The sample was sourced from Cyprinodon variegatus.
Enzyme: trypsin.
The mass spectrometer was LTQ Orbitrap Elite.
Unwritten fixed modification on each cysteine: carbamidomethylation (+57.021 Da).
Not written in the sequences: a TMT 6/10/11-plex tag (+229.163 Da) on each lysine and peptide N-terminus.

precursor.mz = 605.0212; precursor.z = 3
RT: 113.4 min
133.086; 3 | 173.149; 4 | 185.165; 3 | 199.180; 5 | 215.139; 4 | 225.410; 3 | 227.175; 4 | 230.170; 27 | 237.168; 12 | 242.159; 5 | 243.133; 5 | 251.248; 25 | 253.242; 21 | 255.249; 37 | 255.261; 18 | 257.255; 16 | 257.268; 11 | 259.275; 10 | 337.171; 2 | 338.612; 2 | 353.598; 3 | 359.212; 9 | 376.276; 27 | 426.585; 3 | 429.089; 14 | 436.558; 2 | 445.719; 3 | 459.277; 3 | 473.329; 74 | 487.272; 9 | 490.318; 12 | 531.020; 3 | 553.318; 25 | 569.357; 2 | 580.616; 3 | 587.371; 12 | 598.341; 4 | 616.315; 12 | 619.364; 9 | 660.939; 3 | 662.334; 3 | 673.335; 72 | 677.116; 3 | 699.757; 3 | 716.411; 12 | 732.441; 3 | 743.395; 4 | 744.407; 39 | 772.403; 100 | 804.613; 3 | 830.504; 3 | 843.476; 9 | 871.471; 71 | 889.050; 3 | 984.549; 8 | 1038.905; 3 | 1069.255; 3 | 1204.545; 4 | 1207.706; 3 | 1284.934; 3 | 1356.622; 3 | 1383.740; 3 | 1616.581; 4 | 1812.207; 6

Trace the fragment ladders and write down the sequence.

Precursor (3+) at m/z 605.0212: neutral mass 1812.042 Da.

y series from the C-terminal end, starting value H2O + H+ (19.018):
y1 376.276: +357.258 = K(+229.16)
y2 473.329: +97.053 = P
y3 587.371: +114.042 = N
y4 716.411: +129.040 = E
Step from the final y ion to the whole peptide (MH+): 1096.64 = a gap of unknown composition

The b series goes from the N-terminus, and its starting value is a proton (1.007):
b1 359.212: +358.205 = E with the terminal +229.16
b2 487.272: +128.060 = Q
b3 616.315: +129.043 = E
b4 673.335: +57.020 = G
b5 772.403: +99.068 = V
b6 871.471: +99.068 = V
b7 984.549: +113.078 = L/I

Across the two ladders, b 984.549 to the complement of y 716.411: 113.10 = L/I

Peptide: EQEGVVLLENPK | calculated mass: 1812.040 Da. Caveat: nothing in these steps tells L from I.

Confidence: confident, 99%
Matched peaks:
772.40: b5+
473.33: y2+
673.34: b4+
871.47: b6+
744.41: a5+
376.28: y1+
230.17: whole tag
237.17: y2++
587.37: y3+
616.32: b3+
716.41: y4+
843.48: a6+
359.21: b1+
487.27: b2+
984.55: b7+
243.13: internal LE
199.18: internal LL-CO
227.18: internal LL
215.14: internal LE-CO
459.28: a2+
569.36: y3-H2O+